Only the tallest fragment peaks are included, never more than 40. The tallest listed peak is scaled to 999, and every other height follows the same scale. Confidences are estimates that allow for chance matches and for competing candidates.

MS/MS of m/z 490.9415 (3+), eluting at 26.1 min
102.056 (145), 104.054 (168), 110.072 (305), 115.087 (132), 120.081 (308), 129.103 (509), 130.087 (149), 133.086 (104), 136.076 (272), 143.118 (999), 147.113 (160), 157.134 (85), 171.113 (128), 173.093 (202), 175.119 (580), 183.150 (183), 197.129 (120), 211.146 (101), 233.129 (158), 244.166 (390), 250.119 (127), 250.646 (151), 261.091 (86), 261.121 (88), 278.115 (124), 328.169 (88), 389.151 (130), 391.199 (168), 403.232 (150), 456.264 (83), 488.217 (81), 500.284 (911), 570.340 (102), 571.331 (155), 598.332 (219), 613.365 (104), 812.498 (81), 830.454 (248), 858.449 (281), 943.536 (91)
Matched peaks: y1 175.119 | y3 403.232 | y4 500.284 | y4^2+ 250.646 | y5 613.365 | b6 598.332 | b8 858.449 | a6 570.340 | a8 830.454 | immonium Y 136.076
Candidate sequences:
#1 GGDRVLPYLPLDR (confidence 90%)
Modifications: none; Calculated mass: 1469.7991 Da; Precursor mass error: +2.4 ppm; Share of listed intensity explained: 35%; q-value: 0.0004; Observed mass: 1469.803 Da

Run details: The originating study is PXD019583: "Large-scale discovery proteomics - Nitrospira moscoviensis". The sample under study is from Nitrospira moscoviensis. Sample details: strain: M-1; genome: NZ_CP011801.1; material: cells; medium: NOB mineral salts medium with nitrite; setting: membrane bioreactor, steady state; extract: membrane protein fraction (DDM solubilised). Enzyme: trypsin. What were the spectra measured on? Q Exactive.